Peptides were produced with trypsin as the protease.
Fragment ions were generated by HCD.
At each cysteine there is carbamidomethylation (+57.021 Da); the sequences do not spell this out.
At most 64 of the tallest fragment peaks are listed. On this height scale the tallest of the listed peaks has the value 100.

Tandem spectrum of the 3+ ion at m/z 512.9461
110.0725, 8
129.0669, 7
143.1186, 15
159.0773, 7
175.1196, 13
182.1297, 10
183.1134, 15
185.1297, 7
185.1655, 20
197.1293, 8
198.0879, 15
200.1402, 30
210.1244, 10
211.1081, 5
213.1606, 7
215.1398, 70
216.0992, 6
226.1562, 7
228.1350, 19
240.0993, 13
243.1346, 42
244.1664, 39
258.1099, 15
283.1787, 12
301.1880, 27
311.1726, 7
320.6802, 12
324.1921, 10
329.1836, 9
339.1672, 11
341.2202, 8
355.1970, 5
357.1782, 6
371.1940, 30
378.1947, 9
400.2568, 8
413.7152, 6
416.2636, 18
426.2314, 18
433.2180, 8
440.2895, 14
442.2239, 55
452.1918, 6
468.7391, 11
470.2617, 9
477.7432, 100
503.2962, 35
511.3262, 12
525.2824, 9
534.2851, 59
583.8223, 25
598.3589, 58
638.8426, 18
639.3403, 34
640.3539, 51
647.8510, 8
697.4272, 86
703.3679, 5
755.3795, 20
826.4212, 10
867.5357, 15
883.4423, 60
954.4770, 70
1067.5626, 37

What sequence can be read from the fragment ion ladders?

Given a precursor m/z of 512.9461 and a charge of 3+, the neutral mass equals 1535.816 Da.

The y ions, taken from the C-terminus, build up from water plus a proton (19.018):
y1 175.1196: +156.1018 = R
y(n) 416.2636: +241.1440 = a gap (could be L/I + Q, in either order)
y(n) 503.2962: +87.0326 = S
y(n) 640.3539: +137.0577 = H
y(n) 755.3795: +115.0256 = a gap consistent with D
y(n) 826.4212: +71.0417 = A
y(n) 883.4423: +57.0211 = G
y(n) 954.4770: +71.0347 = A
y(n) 1067.5626: +113.0856 = L/I
Last y -> MH+ (whole peptide): 469.26 = a gap of unknown composition

The b-ion series, read from the N-terminus, with a start of 1.007 (one proton):
b2 243.1346: +242.1273 = a gap (could be E + L/I, or K + N, in either order)
b3 371.1940: +128.0594 = Q
b4 470.2617: +99.0677 = V

Reading, N- to C-terminus: {242.1273}QVLAGA{115.0256}HS{241.1440}R (unresolved stretches are given as masses). I and L are not distinguished.

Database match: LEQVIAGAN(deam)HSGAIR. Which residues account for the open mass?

242.1273 Da is LE, whose residues add up to 242.127.
115.0256 Da is N(deam), whose residues add up to 115.027.
241.1440 Da is GAI, whose residues add up to 241.143.
Total: 1535.806 Da calculated, 1535.816 Da from the precursor.

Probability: 99%
Fragment annotation: y1 (175.1196), y4 (416.2636), y5 (503.2962), y6 (640.3539), y6++ (320.6802), y7 (755.3795), y7++ (378.1947), y8 (826.4212), y8++ (413.7152), y9 (883.4423), y9++ (442.2239), y10 (954.4770), y10++ (477.7432), y11 (1067.5626), y11++ (534.2851), y12++ (583.8223), y13++ (647.8510), b2 (243.1346), b3 (371.1940), b4 (470.2617), y9-H2O++ (433.2180), y10-H2O++ (468.7391), y11-H2O++ (525.2824), y13-H2O++ (638.8426), y13-NH3++ (639.3403), y14-H2O++ (703.3679), a2 (215.1398), internal-AG (129.0669), internal-IA (185.1297), internal-VI-CO (185.1655), internal-SGA-H2O (198.0879), internal-QV-CO (200.1402), internal-VI (213.1606), internal-SGA (216.0992), internal-QV (228.1350), internal-EQ-H2O (240.0993), internal-EQ (258.1099), internal-SGAI (329.1836), internal-EQV-H2O (339.1672), internal-QVI (341.2202), internal-EQV (357.1782), imm(H) (110.0725)